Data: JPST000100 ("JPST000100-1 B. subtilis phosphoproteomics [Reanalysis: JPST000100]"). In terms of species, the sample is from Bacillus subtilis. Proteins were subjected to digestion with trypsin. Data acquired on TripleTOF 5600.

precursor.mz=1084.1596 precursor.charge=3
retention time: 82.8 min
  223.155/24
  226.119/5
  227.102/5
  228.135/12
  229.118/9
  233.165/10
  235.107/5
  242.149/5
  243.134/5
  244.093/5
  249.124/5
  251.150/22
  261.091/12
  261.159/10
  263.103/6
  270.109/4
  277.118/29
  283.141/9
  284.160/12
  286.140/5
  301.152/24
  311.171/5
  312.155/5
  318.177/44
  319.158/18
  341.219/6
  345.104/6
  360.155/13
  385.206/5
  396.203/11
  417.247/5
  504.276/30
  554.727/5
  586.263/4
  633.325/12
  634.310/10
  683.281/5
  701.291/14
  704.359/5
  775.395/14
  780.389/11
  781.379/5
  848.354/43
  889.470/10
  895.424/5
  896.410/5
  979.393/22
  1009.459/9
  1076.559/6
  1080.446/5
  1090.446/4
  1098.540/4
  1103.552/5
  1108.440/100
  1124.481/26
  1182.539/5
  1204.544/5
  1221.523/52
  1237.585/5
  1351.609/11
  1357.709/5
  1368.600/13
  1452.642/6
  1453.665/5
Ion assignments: 318.177 y3, 417.247 y4, 504.276 y5, 633.325 y6, 780.389 y7, 895.424 y8, 1009.459 y9, 1124.481 y10, 1237.585 y11, 1351.609 y12, 1452.642 y13, 251.150 b2, 586.263 b5, 701.291 b6, 848.354 b7, 979.393 b8, 1108.440 b9, 554.727 b9(2+), 1221.523 b10, 1368.600 b11, 301.152 y3-NH3, 396.203 b3-H2O, 683.281 b6-H2O, 1090.446 b9-H2O, 223.155 a2, 1080.446 a9, 228.135 internal NI, 229.118 internal ID, 233.165 internal IF-CO, 235.107 internal DF-CO, 243.134 internal EI, 249.124 internal FE-CO, 261.091 internal ME, 261.159 internal IF, 263.103 internal DF, 277.118 internal FE, 345.104 internal DND
Sequence: HIYGDDFMEIFETSLTNIDNDFESVNGK
Confidence: 99%
Theoretical neutral mass: 3249.4448 Da; Error: +3.7 ppm; Explained intensity: 77%; Bonds covered: 19 of 27; Protein: DNA-binding transcriptional repressor ScoC (hpr, P11065); Order not shown by the fragments: H1-I2, Y3-D5, E12-L15, N26-K28